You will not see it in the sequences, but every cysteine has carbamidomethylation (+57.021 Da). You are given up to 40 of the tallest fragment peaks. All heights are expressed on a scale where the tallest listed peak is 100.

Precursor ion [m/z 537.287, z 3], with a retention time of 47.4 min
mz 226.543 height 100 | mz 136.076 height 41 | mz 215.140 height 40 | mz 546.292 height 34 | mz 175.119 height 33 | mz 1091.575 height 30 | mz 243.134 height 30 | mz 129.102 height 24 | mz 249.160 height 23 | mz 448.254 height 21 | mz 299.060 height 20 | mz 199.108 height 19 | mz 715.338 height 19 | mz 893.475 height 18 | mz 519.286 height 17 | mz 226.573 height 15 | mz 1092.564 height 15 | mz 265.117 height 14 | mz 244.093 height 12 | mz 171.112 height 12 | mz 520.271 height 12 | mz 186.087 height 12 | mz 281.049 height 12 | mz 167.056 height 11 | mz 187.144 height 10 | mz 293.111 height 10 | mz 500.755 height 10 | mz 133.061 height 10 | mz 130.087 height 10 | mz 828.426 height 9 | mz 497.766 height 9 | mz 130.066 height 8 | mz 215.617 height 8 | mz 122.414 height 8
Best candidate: LEYLPTTDTKPGFK
Confidence: fairly confident, 90%
Not ruled out: nothing close
Formula: C75H116N16O23
Matched intensity: 41%
Backbone bonds with an ion: 5 of 13
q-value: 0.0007
Protein match: Nucleosome assembly protein (FOMPIDRAFT_1025608, S8F241)
Location: 202-215
Measured neutral mass: 1608.839 Da
What each peak is: y(1)-H2O at 129.102, y(1)-NH3 at 130.087, immonium Y at 136.076, a(2) at 215.140, b(2) at 243.134, y(4) at 448.254, y(9)++ at 497.766, b(4) at 519.286, y(10)++ at 546.292, y(8) at 893.475, y(10) at 1091.575

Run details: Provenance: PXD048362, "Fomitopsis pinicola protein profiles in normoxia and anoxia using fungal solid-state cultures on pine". Sample organism: Fomitopsis pinicola. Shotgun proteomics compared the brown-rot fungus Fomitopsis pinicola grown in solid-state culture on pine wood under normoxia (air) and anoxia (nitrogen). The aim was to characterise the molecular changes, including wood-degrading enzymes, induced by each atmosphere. For digestion, trypsin was used. Run on Orbitrap Exploris 480.